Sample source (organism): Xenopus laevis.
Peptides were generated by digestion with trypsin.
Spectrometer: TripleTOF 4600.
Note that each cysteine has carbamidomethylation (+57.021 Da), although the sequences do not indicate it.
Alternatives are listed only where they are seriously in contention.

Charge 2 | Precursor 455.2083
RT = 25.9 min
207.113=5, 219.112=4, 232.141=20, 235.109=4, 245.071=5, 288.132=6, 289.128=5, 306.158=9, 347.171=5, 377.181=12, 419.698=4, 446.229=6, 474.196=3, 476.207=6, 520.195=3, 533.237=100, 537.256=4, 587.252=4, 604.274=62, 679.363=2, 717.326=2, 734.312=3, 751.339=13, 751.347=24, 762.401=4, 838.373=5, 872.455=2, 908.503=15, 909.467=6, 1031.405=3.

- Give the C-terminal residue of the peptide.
  Arginine, written R.

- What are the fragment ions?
  * 207.113 = int. SF-CO
* 219.112 = int. FA
* 232.141 = y2
* 235.109 = int. SF
* 288.132 = b3-H2O
* 347.171 = y3
* 377.181 = b4
* 476.207 = y4
* 533.237 = y5
* 587.252 = y6-NH3
* 604.274 = y6
* 734.312 = y7-NH3
* 751.339 = y7
* 838.373 = y8

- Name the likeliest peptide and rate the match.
  ASFAGEDGR, probability 0.99

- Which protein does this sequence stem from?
  MGC69168 protein (slc25a13.L, Q6PCF1), residues 509 to 517; the same sequence is also encoded elsewhere (other genes: 2).

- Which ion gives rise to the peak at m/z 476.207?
  m/z 476.207, ion y4, the last 4 residues (EDGR), charge 1+.

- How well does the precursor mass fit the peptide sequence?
  The calculated m/z is 455.2067, so the error is +3.6 ppm.